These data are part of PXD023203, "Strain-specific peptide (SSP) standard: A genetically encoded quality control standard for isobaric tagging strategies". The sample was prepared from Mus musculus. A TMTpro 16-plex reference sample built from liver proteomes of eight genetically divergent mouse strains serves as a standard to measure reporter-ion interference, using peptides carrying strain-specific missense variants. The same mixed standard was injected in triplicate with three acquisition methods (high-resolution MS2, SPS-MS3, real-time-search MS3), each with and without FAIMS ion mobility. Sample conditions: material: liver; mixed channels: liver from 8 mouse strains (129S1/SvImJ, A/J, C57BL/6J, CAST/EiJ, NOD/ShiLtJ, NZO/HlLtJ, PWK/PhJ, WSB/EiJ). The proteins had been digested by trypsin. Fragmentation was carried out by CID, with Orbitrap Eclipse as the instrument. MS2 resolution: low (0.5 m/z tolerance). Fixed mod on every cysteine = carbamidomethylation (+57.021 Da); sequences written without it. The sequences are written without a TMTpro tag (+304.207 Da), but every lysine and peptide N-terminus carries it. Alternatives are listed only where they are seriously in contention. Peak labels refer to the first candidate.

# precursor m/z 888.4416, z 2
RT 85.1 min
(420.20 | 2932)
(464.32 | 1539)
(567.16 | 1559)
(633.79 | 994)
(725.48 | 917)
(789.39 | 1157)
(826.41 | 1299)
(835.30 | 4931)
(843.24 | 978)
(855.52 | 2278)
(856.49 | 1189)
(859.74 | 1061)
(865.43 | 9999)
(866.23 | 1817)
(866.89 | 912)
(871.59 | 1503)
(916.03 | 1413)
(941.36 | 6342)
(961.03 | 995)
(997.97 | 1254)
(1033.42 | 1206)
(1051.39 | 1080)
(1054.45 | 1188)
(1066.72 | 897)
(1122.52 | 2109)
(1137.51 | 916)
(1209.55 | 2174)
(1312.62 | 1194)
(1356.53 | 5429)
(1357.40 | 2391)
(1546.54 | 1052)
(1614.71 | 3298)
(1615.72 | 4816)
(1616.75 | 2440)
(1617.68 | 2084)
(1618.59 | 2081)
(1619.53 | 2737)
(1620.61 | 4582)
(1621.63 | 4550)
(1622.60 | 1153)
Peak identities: y4 (464.32), y7 +LT(fo)E (835.30), y9 +TD (1051.39), y10 +A (1122.52), y11 +S (1209.55), y12 +F (1356.53), b1 +D (420.20), b2 +F (567.16), b4 +SA (725.48), b5 +T (826.41), b6 +D (941.36), b7 +L (1054.45), b9 +T(fo)E (1312.62), y9-H2O (1033.42), y12 13C (1357.40)
Sequence: DFSATDLT(fo)EFAAR
Confidence: fair